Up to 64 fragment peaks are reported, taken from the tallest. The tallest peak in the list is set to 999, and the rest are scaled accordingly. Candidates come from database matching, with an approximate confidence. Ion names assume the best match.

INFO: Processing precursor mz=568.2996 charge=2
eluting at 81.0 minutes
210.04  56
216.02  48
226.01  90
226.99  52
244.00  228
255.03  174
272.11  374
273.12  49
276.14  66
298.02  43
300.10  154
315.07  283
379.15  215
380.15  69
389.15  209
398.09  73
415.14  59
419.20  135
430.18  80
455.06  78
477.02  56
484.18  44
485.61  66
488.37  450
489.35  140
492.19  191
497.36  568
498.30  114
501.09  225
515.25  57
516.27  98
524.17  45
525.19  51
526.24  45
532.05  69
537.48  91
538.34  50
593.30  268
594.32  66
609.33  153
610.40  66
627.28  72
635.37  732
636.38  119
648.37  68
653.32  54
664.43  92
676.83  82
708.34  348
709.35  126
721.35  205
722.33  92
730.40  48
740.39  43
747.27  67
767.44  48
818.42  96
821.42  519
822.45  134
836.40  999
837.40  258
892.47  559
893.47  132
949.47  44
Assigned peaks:
y2 +TR	276.14
y3 +I	389.15
y4 +V	488.37
y5 +F	635.37
y6 +W	821.42
y7 +A	892.47
b2 +NE	244.00
b3 +A	315.07
b4 +W	501.09
b5 +F	648.37
b6 +V	747.27
b2-H2O	226.01
b3-NH3	298.02
b4-NH3	484.18
b6-NH3	730.40
a2	216.02
y4 13C	489.35
y5 13C	636.38
y6 13C	822.45
y7 13C	893.47
Match: NEAWFVITR, 99%
PTMs: none; Elemental formula: C53H78N14O14; Calculated monoisotopic mass: 1134.5822 Da; Precursor error: +2.2 ppm; Backbone bonds with an ion: 6 of 8; From protein: Mannnose-6 phosphate isomerase (pmi, Q600G3); Neutral mass: 1134.585 Da

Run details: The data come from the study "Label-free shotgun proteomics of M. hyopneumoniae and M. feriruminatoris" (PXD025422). Organisms in this study: Mesomycoplasma hyopneumoniae 232 and Mycoplasma feriruminatoris. The sample was digested using trypsin. Tandem mass spectra were obtained on LTQ Orbitrap Velos by means of CID fragmentation. Fragment m/z values are accurate only to about 0.5.